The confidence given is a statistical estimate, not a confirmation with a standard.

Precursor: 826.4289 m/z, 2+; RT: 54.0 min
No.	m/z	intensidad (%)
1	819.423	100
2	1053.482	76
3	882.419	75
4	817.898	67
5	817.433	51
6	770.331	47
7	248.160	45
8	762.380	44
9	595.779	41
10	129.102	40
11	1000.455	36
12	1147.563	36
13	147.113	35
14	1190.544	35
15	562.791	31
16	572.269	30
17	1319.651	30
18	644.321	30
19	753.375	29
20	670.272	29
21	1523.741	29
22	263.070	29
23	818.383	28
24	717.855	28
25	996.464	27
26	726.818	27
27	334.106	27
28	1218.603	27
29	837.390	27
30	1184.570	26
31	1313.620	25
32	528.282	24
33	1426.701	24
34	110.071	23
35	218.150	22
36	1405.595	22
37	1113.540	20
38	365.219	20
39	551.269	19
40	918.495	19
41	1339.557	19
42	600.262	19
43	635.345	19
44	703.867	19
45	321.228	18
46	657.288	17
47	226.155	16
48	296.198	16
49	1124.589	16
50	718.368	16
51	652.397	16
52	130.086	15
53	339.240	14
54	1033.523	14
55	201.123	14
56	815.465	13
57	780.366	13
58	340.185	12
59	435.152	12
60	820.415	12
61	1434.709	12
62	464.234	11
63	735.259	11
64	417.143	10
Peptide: KPLEALYGHDYFAK (99%)
Modifications: none
Elemental formula: C79H114N18O21
Monoisotopic mass: 1650.8406 Da
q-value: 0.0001
Observed mass: 1650.843 Da
Order taken from the database: H9-D10
Fragment matches: {"H immonium": 110.07, "y1-H2O": 129.10, "y1-NH3": 130.09, "y1": 147.11, "y2-NH3": 201.12, "y2": 218.15, "b2": 226.16, "b3-H2O": 321.23, "b3": 339.24, "PLE internal": 340.19, "y3": 365.22, "y4": 528.28, "b10^2": 562.79, "b11^2": 644.32, "b6": 652.40, "b12^2": 717.86, "b13^2": 753.38, "y13^2": 762.38, "y6": 780.37, "b7": 815.47, "y7": 837.39, "y8": 1000.46, "y9": 1113.54, "y10": 1184.57, "y11": 1313.62, "y12": 1426.70, "b12": 1434.71, "y13": 1523.74}
Likely co-fragmented peptide: M(+15.99)DATANDVPSPYEVK, 2+, precursor 826.88. Ions: b2 263.07, b3 334.11, b4 435.15, b7 735.26, y7 819.42, y8 918.50, y9 1033.52, y10 1147.56, y11 1218.60, y12 1319.65

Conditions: The sample originates from Rattus norvegicus. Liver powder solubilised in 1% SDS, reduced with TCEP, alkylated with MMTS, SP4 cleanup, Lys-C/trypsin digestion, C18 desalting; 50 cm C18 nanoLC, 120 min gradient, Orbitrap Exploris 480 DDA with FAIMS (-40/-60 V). Sample conditions: strain: BXH6 recombinant inbred; material: liver; genotype: wild type. The protease here was trypsin. The fragmentation method was HCD, and the measurements were made on Orbitrap Exploris 480.